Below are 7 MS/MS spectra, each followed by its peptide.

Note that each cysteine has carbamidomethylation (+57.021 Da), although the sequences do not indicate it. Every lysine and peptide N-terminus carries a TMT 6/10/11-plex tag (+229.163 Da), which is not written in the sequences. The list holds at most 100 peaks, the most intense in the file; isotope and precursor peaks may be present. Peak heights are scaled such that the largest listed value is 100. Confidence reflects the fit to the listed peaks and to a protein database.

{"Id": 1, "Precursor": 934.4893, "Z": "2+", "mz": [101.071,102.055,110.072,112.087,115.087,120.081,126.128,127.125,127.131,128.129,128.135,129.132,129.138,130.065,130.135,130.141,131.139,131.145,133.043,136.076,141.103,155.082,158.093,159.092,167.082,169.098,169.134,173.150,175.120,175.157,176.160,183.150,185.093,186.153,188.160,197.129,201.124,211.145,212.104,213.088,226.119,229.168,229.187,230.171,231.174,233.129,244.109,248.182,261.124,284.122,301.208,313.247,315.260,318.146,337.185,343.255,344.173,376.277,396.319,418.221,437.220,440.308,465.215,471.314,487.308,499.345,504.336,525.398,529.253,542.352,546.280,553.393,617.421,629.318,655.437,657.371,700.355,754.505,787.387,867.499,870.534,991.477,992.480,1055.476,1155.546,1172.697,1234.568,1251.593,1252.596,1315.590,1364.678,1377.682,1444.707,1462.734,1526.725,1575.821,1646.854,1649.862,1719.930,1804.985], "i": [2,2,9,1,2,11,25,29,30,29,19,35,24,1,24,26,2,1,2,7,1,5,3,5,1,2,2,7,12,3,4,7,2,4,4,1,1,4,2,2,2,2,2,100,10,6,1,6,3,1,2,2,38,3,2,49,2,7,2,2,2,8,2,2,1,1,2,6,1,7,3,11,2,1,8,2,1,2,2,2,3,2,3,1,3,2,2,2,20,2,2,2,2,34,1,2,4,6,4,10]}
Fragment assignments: {"230.171": "intact tag", "343.255": "b1", "315.260": "a1", "129.132": "reporter", "127.131": "reporter", "127.125": "reporter", "128.129": "reporter", "130.141": "reporter", "126.128": "reporter", "129.138": "reporter", "130.135": "reporter", "128.135": "reporter", "175.120": "y1", "120.081": "imm F", "553.393": "b3", "231.174": "intact tag M+1", "440.308": "b2", "136.076": "imm Y", "525.398": "a3", "159.092": "imm W", "546.280": "y4", "318.146": "PYG internal", "992.480": "y9-CH4SO M+1", "870.534": "b6", "158.093": "y1-NH3", "991.477": "y9-CH4SO", "344.173": "y2-NH3", "131.139": "reporter", "787.387": "y7-CH4SO", "101.071": "imm Q", "1315.590": "y11", "1364.678": "y12-CH4SO", "1251.593": "y11-CH4SO", "465.215": "PYGF internal", "418.221": "y3", "1055.476": "y9", "131.145": "reporter", "112.087": "imm R-NH3", "700.355": "y6-CH4SO", "629.318": "y5-CH4SO", "529.253": "y4-NH3"}
Proposed peptide: LPLPYGFSAM[Oxidation]QGWR [99%]
Monoisotopic mass: 1866.9654 Da
Mass error: -0.7 ppm
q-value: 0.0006
Stretches of unproven order: P4-Y5, F7-M10, G12-W13

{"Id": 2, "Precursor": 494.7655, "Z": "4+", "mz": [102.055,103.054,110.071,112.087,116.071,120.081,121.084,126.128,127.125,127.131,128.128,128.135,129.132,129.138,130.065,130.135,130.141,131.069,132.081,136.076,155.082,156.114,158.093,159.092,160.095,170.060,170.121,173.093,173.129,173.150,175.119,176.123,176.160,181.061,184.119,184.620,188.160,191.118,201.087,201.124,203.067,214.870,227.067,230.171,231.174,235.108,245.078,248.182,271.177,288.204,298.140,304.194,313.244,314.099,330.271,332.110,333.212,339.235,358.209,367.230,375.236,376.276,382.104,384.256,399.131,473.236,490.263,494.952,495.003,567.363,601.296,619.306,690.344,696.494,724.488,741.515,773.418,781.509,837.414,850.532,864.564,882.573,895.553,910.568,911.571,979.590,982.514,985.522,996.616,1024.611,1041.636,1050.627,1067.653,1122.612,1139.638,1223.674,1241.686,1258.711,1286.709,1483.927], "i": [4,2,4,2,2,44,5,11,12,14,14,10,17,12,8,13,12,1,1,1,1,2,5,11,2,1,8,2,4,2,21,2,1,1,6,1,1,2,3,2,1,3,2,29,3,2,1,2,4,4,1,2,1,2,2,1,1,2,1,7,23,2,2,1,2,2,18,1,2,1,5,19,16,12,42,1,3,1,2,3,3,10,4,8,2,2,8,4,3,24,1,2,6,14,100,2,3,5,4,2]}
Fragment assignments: {"1139.638": "b5", "120.081": "imm F", "724.488": "b2", "230.171": "intact tag", "1024.611": "b4", "375.236": "y3", "175.119": "y1", "619.306": "y5", "490.263": "y4", "129.132": "reporter", "690.344": "y6", "1122.612": "b5-NH3", "127.131": "reporter", "128.128": "reporter", "130.135": "reporter", "127.125": "reporter", "129.138": "reporter", "130.141": "reporter", "696.494": "a2", "126.128": "reporter", "159.092": "imm W", "882.573": "a3", "128.135": "reporter", "910.568": "b3", "367.230": "b1", "184.119": "b1^2", "158.093": "y1-NH3", "121.084": "imm F M+1", "601.296": "y5-H2O", "1258.711": "a6", "1286.709": "b6", "102.055": "imm E", "173.129": "SL-CO internal", "288.204": "y2", "110.071": "imm H", "271.177": "y2-NH3", "201.087": "AE internal", "996.616": "a4", "231.174": "intact tag M+1", "773.418": "KWND internal", "911.571": "b3 M+1", "173.093": "AE-CO internal", "201.124": "SL internal", "339.235": "a1", "314.099": "EDS-H2O internal", "837.414": "y7", "304.194": "b3^3", "227.067": "ED-H2O internal", "176.123": "y1 M+1", "160.095": "imm W M+1", "112.087": "imm R-NH3", "473.236": "y4-NH3", "358.209": "y3-NH3", "332.110": "EDS internal", "245.078": "ED internal", "203.067": "DS internal", "184.620": "b1^2 M+1"}
Proposed peptide: HKWNDFAEDSLR [99%]
Monoisotopic mass: 1975.0318 Da
Mass error: +0.6 ppm
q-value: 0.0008
Stretches of unproven order: none

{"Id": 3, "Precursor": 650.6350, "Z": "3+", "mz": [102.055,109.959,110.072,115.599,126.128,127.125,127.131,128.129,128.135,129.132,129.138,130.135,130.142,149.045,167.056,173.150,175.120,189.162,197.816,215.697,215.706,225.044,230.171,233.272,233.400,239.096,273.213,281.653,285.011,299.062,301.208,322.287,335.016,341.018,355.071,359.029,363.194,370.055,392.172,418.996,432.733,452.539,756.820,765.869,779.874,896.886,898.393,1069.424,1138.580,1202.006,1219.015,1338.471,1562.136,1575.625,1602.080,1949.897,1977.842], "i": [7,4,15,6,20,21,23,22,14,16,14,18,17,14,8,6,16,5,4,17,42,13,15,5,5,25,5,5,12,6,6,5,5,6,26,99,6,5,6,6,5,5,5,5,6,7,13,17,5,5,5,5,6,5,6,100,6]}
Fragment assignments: {"1949.897": "p", "127.131": "reporter", "128.129": "reporter", "127.125": "reporter", "126.128": "reporter", "130.135": "reporter", "130.142": "reporter", "1069.424": "y9", "129.132": "reporter", "175.120": "y1", "110.072": "imm H", "230.171": "intact tag", "128.135": "reporter", "129.138": "reporter", "102.055": "imm E", "392.172": "y3", "301.208": "b1", "779.874": "b12^2", "363.194": "b5^2", "273.213": "a1", "432.733": "b6-NH3^2", "756.820": "y13^2"}
Proposed peptide: AHTGERPYACGECGR [90%]
Monoisotopic mass: 1948.8835 Da
Mass error: -0.2 ppm
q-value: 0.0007
Stretches of unproven order: T3-E5, P7-E12, C13-G14

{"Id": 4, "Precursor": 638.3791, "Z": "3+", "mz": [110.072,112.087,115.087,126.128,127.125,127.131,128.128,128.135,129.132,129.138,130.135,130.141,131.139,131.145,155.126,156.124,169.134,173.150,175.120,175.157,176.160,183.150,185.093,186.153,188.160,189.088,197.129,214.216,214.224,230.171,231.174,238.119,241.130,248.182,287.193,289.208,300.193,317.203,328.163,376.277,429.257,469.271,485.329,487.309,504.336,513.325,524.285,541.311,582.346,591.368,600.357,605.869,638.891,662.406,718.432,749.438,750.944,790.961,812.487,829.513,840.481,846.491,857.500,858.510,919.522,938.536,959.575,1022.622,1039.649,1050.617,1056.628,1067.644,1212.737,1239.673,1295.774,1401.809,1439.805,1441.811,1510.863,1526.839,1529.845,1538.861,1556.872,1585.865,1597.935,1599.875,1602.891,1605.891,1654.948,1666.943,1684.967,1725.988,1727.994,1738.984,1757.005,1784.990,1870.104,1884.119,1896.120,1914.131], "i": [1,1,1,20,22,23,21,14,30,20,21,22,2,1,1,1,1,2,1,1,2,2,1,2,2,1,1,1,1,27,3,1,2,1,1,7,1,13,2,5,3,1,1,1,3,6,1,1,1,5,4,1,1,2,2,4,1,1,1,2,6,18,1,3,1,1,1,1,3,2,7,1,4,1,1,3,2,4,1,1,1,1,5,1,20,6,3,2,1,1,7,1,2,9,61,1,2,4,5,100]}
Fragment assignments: {"129.132": "reporter", "230.171": "intact tag", "127.131": "reporter", "127.125": "reporter", "130.141": "reporter", "130.135": "reporter", "128.128": "reporter", "129.138": "reporter", "126.128": "reporter", "846.491": "y6", "128.135": "reporter", "317.203": "b1", "1056.628": "y8", "289.208": "a1", "840.481": "b6-NH3", "513.325": "b3", "376.277": "y1", "591.368": "y3", "1212.737": "y9", "600.357": "b4", "749.438": "y5", "231.174": "intact tag M+1", "1039.649": "a8", "504.336": "y2", "429.257": "b6^2", "662.406": "y4", "1050.617": "b8-NH3", "829.513": "a6", "131.139": "reporter", "485.329": "a3", "112.087": "imm R-NH3", "487.309": "y2-NH3", "131.145": "reporter", "857.500": "b6", "1295.774": "y10-H2O", "541.311": "PVSTR internal", "582.346": "b4-H2O", "1067.644": "b8", "469.271": "b7-NH3^2", "959.575": "y7"}
Proposed peptide: SPVSTRPLPSASQK [99%]
Monoisotopic mass: 1912.1148 Da
Mass error: +0.4 ppm
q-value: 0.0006
Stretches of unproven order: P2-V3

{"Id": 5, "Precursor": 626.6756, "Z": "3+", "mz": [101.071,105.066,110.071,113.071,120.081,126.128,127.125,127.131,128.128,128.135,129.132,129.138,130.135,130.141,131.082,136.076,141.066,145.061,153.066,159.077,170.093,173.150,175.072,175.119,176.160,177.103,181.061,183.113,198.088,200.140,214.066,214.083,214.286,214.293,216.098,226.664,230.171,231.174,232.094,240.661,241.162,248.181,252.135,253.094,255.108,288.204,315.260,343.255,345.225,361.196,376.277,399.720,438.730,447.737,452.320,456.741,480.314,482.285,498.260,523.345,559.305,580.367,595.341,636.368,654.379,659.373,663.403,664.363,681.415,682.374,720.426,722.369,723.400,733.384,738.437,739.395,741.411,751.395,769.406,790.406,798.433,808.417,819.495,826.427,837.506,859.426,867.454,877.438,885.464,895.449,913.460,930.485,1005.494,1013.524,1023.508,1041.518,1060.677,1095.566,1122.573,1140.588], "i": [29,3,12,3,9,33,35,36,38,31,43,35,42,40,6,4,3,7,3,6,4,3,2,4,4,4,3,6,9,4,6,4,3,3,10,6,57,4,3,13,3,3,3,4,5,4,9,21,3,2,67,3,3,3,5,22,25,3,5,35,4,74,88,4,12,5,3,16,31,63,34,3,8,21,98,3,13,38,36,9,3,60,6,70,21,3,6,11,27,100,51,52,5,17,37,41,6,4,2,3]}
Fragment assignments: {"895.449": "b7-H2O", "738.437": "y5", "595.341": "b3", "580.367": "y3", "826.427": "b6", "376.277": "y1", "682.374": "b4", "808.417": "b6-H2O", "230.171": "intact tag", "913.460": "b7", "129.132": "reporter", "130.135": "reporter", "1041.518": "b8", "130.141": "reporter", "751.395": "b5-H2O", "128.128": "reporter", "1023.508": "b8-H2O", "127.131": "reporter", "769.406": "b5", "129.138": "reporter", "127.125": "reporter", "523.345": "y2", "720.426": "y5-H2O", "126.128": "reporter", "128.135": "reporter", "681.415": "y4", "101.071": "imm Q", "885.464": "a7", "480.314": "b2", "343.255": "b1", "837.506": "y6", "1013.524": "a8", "664.363": "b4-H2O", "240.661": "b2^2", "741.411": "a5", "110.071": "imm H", "654.379": "a4", "216.098": "SQ internal", "198.088": "SQ-H2O internal", "315.260": "a1", "120.081": "imm F", "145.061": "SG internal", "819.495": "y6-H2O", "131.082": "GT-CO internal", "159.077": "GT internal", "452.320": "a2", "231.174": "intact tag M+1", "214.083": "SSG-H2O internal", "253.094": "HD internal", "141.066": "GT-H2O internal", "241.162": "b2^2 M+1", "1140.588": "b9", "663.403": "y4-H2O", "798.433": "a6", "232.094": "SSG internal", "1122.573": "b9-H2O", "175.072": "SS internal"}
Proposed peptide: LHDSSGSQVGTGFK [99%]
Monoisotopic mass: 1877.0049 Da
Mass error: +0.1 ppm
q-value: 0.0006
Stretches of unproven order: none

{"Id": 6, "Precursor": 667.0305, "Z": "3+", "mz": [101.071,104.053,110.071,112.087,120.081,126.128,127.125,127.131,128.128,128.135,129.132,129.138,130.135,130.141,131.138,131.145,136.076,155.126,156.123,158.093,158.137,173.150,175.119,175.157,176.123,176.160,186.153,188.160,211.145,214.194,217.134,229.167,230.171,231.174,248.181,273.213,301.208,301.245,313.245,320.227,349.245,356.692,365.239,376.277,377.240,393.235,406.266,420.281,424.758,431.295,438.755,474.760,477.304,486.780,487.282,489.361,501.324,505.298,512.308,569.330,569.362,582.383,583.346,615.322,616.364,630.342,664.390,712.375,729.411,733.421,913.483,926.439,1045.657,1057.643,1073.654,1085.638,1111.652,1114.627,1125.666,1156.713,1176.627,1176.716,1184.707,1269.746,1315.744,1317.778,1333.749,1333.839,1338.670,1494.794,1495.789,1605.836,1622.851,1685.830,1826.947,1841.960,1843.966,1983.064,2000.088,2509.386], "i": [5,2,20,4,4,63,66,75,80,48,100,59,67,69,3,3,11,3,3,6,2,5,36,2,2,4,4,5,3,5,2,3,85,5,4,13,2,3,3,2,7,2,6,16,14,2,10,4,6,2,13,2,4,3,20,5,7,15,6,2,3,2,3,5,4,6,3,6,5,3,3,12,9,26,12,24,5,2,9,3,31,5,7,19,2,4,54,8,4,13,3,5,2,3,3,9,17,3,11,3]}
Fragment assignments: {"129.132": "reporter", "230.171": "intact tag", "128.128": "reporter", "127.131": "reporter", "130.141": "reporter", "130.135": "reporter", "127.125": "reporter", "126.128": "reporter", "129.138": "reporter", "128.135": "reporter", "175.119": "y1", "505.298": "b2", "377.240": "b1", "1494.794": "y10", "926.439": "y7", "1073.654": "b5", "136.076": "imm Y", "1045.657": "a5", "349.245": "a1", "158.093": "y1-NH3", "231.174": "intact tag M+1", "101.071": "imm Q", "1605.836": "y11-NH3", "120.081": "imm F", "1317.778": "b7", "477.304": "a2", "112.087": "imm R-NH3", "131.138": "reporter", "131.145": "reporter", "569.362": "PNK internal", "1495.789": "y10 M+1", "1622.851": "y11", "176.123": "y1 M+1"}
Proposed peptide: FQPNKPFYTQDR [99%]
Monoisotopic mass: 1998.0729 Da
Mass error: -1.6 ppm
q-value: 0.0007
Stretches of unproven order: P3-K5, P6-F7, Y8-D11

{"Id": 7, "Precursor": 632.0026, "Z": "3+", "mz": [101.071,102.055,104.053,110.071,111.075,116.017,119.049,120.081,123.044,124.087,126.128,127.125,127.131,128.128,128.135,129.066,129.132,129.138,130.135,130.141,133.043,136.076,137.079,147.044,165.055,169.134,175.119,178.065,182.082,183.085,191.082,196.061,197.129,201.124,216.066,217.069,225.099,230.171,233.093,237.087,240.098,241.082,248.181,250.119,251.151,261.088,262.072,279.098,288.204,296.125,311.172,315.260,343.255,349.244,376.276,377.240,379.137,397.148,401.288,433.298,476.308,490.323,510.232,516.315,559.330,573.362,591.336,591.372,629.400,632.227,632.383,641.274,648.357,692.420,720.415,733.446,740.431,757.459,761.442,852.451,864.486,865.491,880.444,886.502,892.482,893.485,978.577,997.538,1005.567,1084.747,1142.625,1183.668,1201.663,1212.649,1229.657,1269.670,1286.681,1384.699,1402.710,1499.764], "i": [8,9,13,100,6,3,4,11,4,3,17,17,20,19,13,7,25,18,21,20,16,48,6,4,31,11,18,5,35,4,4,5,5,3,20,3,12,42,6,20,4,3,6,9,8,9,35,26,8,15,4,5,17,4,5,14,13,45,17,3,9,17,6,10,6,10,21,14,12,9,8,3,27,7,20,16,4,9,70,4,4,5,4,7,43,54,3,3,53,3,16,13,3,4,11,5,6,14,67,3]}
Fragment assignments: {"230.171": "intact tag", "129.132": "reporter", "130.135": "reporter", "130.141": "reporter", "127.131": "reporter", "720.415": "b4", "128.128": "reporter", "175.119": "y1", "129.138": "reporter", "127.125": "reporter", "126.128": "reporter", "401.288": "y3", "343.255": "b1", "490.323": "b2", "133.043": "imm C(cam)", "591.372": "b3", "128.135": "reporter", "629.400": "y5", "120.081": "imm F", "516.315": "y4", "573.362": "b3-H2O", "102.055": "imm E", "757.459": "y6", "288.204": "y2", "101.071": "imm Q", "886.502": "y7", "692.420": "a4", "315.260": "a1", "740.431": "y6-NH3", "880.444": "b5", "852.451": "a5", "997.538": "y8-NH3"}
Proposed peptide: LFTECQEQLDILR [90%]
Monoisotopic mass: 1892.9869 Da
Mass error: -0.5 ppm
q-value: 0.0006
Stretches of unproven order: none

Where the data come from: Species of origin: Homo sapiens. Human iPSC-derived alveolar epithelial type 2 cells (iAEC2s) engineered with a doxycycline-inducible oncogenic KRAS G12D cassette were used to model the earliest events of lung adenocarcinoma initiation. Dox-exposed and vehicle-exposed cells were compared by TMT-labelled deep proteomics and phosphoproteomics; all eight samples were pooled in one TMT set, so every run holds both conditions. Protease used: trypsin. Measured on Q Exactive HF-X. Multiply charged fragments may be listed at their singly charged m/z, since the data were charge-deconvoluted.